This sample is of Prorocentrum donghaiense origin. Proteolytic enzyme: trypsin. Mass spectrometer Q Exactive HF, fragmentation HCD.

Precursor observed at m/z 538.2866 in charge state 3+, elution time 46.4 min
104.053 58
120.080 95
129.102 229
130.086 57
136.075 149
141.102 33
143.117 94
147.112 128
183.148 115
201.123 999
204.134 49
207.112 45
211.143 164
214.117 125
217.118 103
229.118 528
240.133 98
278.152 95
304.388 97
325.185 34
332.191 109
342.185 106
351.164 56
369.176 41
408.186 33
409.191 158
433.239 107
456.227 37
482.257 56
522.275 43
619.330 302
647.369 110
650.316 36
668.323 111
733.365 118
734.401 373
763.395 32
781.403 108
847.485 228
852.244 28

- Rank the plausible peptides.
  [Gln->pyro-Glu]-QKELEGIVNPIMMK, secure

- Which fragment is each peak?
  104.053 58 M immonium
120.080 95 unassigned
129.102 229 y1-H2O
130.086 57 y1-NH3
136.075 149 unassigned
141.102 33 unassigned
143.117 94 unassigned
147.112 128 y1
183.148 115 unassigned
201.123 999 unassigned
204.134 49 unassigned
207.112 45 unassigned
211.143 164 unassigned
214.117 125 unassigned
217.118 103 unassigned
229.118 528 unassigned
240.133 98 b2
278.152 95 y2
304.388 97 unassigned
325.185 34 NPI internal
332.191 109 unassigned
342.185 106 PIM internal
351.164 56 b3-H2O
369.176 41 b3
408.186 33 unassigned
409.191 158 y3
433.239 107 unassigned
456.227 37 NPIM internal
482.257 56 b4
522.275 43 y4
619.330 302 y5
647.369 110 unassigned
650.316 36 b6-H2O
668.323 111 b6
733.365 118 y6
734.401 373 unassigned
763.395 32 b7-H2O
781.403 108 b7
847.485 228 unassigned
852.244 28 unassigned

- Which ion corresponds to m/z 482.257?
  m/z 482.257 is identified as b4, representing the first 4 residues (QKEL), charge 1+.

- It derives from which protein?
  Heat shock protein 70 (PCOR1329_LOCUS9040, A0ABN9Q5M9, Prorocentrum cordatum), residues 476 to 489; number of other genes with the same peptide: 7.

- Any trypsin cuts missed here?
  Cleavage did not occur after K2; the total is 1.